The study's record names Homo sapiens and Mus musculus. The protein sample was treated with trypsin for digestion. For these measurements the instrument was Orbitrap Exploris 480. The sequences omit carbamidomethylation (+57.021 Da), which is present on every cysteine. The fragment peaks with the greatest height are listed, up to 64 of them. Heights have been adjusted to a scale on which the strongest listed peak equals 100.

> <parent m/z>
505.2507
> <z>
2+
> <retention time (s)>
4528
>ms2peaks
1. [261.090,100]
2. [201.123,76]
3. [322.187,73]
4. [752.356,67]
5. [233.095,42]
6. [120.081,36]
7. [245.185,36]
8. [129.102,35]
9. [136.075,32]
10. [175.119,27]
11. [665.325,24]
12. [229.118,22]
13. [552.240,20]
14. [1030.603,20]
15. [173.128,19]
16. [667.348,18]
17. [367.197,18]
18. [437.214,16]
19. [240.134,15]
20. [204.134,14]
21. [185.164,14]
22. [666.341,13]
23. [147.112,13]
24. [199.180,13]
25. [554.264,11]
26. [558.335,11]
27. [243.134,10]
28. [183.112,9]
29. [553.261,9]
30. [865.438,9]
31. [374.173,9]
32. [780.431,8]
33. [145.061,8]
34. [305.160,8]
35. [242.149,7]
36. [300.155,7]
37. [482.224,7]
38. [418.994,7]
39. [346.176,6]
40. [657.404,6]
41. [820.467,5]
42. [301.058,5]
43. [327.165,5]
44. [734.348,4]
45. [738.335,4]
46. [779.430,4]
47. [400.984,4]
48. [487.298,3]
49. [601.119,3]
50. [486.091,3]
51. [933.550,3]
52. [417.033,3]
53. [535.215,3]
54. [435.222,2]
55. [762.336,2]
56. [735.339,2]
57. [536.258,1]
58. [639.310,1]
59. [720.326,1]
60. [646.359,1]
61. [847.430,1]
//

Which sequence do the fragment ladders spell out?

Taking the precursor at m/z 505.2507 with its charge of 2+, we get a neutral mass of 1008.487 Da.

y ladder from the C-terminus, baseline water + proton = 19.018:
y1 175.119: +156.101 = R
y2 322.187: +147.068 = F
y3 437.214: +115.027 = D
y4 552.240: +115.026 = D
y5 665.325: +113.085 = L/I
y6 752.356: +87.031 = S
y7 865.438: +113.082 = L/I
Remainder from the last y ion to MH+: 144.06 = perhaps G + S (order unknown)

Partial sequence: [gap 144.06]LSLDDFR. L stands for leucine or isoleucine, which have the same mass.

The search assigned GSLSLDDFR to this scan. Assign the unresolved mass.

144.06 Da is GS, whose residues add up to 144.053.
Calculated mass 1008.488 Da; observed 1008.487 Da.

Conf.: confident, 99%
Fragment annotation:
ion	m/z
y2	322.187
y6	752.356
immonium F	120.081
y1	175.119
y5	665.325
y4	552.240
y3	437.214
b3-H2O	240.134
y7	865.438
b2	145.061
y2-NH3	305.160
b4-H2O	327.165
y6-H2O	734.348
y4-NH3	535.215
y7-H2O	847.430
Apparently also in the isolation window: DLILADYGK (2+, m/z 504.27): y1 147.112, y2 204.134, b2 229.118, y3 367.197, y4 482.224, y5 553.261, y6 666.341, y7 779.430